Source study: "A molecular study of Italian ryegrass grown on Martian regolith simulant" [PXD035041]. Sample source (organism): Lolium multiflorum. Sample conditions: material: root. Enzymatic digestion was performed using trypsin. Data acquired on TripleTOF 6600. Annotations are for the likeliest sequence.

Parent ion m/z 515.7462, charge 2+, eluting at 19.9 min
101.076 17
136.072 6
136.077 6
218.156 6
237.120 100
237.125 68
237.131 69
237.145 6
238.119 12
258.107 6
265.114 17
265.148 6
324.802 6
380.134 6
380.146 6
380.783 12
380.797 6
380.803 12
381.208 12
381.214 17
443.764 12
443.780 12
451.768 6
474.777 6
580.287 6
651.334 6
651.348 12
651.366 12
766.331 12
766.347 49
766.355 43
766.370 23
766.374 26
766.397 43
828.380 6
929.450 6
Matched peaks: [(218.156, "y2 +AK"), (381.214, "y3 +Y"), (580.287, "y5 +AQ"), (651.348, "y6 +A"), (766.374, "y7 +D"), (929.450, "y8 +Y"), (265.114, "b2 +TY"), (380.146, "b3 +D"), (237.125, "a2"), (258.107, "internal-DAA"), (136.077, "imm. Y")]
Interpretation: TYDAAQYAK
Match confidence: near certain
Modifications: none
Elemental formula: C46H67N11O16
Theoretical neutral mass: 1029.4767 Da
Explained intensity: 26%
Bond coverage: 6 of 8
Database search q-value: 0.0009
From protein: Uncharacterized protein (QYE76_016248, A0AAD8U5Y0)
Residues: 176-184
Precursor neutral mass: 1029.478 Da